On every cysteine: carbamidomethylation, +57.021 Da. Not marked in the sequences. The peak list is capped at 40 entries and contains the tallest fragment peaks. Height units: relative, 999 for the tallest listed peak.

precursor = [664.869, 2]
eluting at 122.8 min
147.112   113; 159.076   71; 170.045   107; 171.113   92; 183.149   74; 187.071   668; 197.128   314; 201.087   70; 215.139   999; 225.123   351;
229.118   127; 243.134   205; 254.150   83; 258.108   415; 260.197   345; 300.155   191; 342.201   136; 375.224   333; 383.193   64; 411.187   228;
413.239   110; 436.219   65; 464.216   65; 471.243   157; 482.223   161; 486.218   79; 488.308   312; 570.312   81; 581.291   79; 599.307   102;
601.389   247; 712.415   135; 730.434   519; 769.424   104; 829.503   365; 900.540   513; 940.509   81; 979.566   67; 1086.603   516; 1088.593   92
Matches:
* ELGEAVEIIDLK [firm]
Modifications: none
Theoretical neutral mass: 1327.7235 Da
Explained intensity: 84%
Cleavages seen: 10 of 11
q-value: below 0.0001
Protein match: Putative flavoprotein (Bd1997, Q6MLL1)
Measured neutral mass: 1327.723 Da
Residues the ladder does not order: E1-L2
Assigned peaks: {"y1": 147.112, "int. GE-CO": 159.076, "int. LG": 171.113, "int. GE": 187.071, "int. EA": 201.087, "a2": 215.139, "b2-H2O": 225.123, "int. VE": 229.118, "b2": 243.134, "int. GEA": 258.108, "y2": 260.197, "b3": 300.155, "int. VEI": 342.201, "y3": 375.224, "b4-H2O": 411.187, "int. AVEI": 413.239, "int. EIID": 471.243, "b5-H2O": 482.223, "y4": 488.308, "b6-H2O": 581.291, "b6": 599.307, "y5": 601.389, "y6": 730.434, "y7": 829.503, "y8": 900.540, "y10": 1086.603}

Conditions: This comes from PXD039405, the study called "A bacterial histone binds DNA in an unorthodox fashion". Sample details: organism: Bdellovibrio bacteriovorus; material: cells; extract: whole cell extract; method: Q Exactive, HCD, 120 min gradient. The digesting enzyme was trypsin. The fragments were produced by HCD.